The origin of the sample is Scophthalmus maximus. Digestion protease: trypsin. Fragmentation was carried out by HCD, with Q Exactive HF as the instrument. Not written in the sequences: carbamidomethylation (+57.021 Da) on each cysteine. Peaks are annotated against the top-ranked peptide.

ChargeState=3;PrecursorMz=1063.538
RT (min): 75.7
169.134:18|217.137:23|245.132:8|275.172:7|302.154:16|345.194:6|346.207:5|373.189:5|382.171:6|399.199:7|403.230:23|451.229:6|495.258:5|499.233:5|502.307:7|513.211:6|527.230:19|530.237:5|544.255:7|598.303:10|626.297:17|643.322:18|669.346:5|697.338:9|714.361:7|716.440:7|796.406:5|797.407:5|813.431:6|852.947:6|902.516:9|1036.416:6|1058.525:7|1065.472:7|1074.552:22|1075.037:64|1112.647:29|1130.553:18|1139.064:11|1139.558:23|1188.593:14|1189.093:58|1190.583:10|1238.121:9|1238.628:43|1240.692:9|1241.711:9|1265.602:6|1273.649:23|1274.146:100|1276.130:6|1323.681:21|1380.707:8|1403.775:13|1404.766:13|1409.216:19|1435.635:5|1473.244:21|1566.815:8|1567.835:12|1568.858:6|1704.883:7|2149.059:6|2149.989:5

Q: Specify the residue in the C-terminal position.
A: Lysine (K)

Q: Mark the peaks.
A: y3 +GAK (275.172), y4 +A (346.207), y5 +G (403.230), y6 +V (502.307), y8 +TL (716.440), y9 +W (902.516), y11 +PI (1112.647), y12 +Q (1240.692), y13 +Y (1403.775), y14 +Y (1566.815), y19++ (1074.552), y20++ +E (1139.064), y21++ +V (1188.593), y22++ +V (1238.121), y23++ +A (1273.649), b2 +LM (245.132), b3 +G (302.154), b4 +A (373.189), b6 +GN (544.255), b7 +V (643.322), b8 +A (714.361), b9 +V (813.431), y20-NH3++ (1130.553), b6-NH3 (527.230), b7-NH3 (626.297), b8-NH3 (697.338), b9-NH3 (796.406), a2 (217.137), a4 (345.194), b9-NH3 isotope (797.407), y20++ isotope (1139.558), y13 isotope (1404.766)

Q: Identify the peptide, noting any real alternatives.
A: LMGAGNVAVVEPSEMHYYQPIWTLVGAGAK (0.99)

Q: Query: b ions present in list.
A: b2, b3, b4, b6, b7, b8 and b9.

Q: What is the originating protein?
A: Sulfide:quinone oxidoreductase, mitochondrial (sqor, A0A8D3AGT1), residues 63 to 92 (not unique: other genes encoding it, 1).